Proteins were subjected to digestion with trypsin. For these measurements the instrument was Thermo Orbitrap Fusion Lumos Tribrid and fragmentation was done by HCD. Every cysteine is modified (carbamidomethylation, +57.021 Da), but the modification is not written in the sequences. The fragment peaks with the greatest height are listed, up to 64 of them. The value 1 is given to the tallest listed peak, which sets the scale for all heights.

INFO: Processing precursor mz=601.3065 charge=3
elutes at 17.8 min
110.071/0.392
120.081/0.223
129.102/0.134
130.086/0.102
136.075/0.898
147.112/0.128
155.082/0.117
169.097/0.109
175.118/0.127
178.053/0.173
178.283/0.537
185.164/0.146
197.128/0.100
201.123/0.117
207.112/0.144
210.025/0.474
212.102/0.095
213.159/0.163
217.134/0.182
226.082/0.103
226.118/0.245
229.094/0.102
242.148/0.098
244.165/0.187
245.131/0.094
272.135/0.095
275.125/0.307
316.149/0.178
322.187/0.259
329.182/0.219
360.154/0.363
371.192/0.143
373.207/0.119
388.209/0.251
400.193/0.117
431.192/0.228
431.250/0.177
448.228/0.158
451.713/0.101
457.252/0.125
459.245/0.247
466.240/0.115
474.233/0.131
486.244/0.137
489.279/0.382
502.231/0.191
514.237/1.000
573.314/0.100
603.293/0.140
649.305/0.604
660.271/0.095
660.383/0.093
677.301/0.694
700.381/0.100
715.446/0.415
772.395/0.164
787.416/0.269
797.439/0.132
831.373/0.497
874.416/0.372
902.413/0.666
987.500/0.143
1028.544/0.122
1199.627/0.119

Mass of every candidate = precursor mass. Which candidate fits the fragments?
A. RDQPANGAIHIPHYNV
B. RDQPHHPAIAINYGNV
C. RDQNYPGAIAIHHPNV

C.

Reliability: 0.99
Explained peaks:
329.182 y3
466.240 y4
603.293 y5
787.416 y7
272.135 b2
400.193 b3
514.237 b4
677.301 b5
831.373 b7
902.413 b8
451.713 b8++
1199.627 b11
448.228 y4-H2O
660.271 b5-NH3
486.244 a4
649.305 a5
874.416 a8
226.118 internal-PGA
242.148 internal-GAI
322.187 internal-AIH
388.209 internal-IHH
459.245 internal-AIHH
110.071 imm(H)
136.075 imm(Y)